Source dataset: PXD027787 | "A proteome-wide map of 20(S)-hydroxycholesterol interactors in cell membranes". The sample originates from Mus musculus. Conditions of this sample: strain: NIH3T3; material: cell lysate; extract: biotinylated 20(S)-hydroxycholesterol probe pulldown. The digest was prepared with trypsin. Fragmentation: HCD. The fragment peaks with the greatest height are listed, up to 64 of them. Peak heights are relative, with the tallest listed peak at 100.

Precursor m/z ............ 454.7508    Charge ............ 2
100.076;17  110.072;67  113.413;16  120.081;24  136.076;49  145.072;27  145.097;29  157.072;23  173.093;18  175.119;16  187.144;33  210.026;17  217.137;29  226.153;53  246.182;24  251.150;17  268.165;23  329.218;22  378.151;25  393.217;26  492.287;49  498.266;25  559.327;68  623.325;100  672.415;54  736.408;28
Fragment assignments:
y(2)+ +VK: 246.182
y(3)+ +M[+15.9949]: 393.217
y(4)+ +V: 492.287
y(5)+ +M: 623.325
y(6)+ +I: 736.408
b(2)+ +AT: 173.093
y(3)-CH4SO+: 329.218
y(5)-CH4SO+: 559.327
y(6)-CH4SO+: 672.415
b(3)-H2O+: 268.165
a(2)+: 145.097
internal MVM[+15.9949]: 378.151
Putative peptide: ATIMVM[+15.9949]VK
Certainty: 0.99
Lower-ranked matches: -
Modified residues: oxidation on M6 | Formula: C39H73N9O11S2 | Mass error: -0.1 ppm | Species: Mus musculus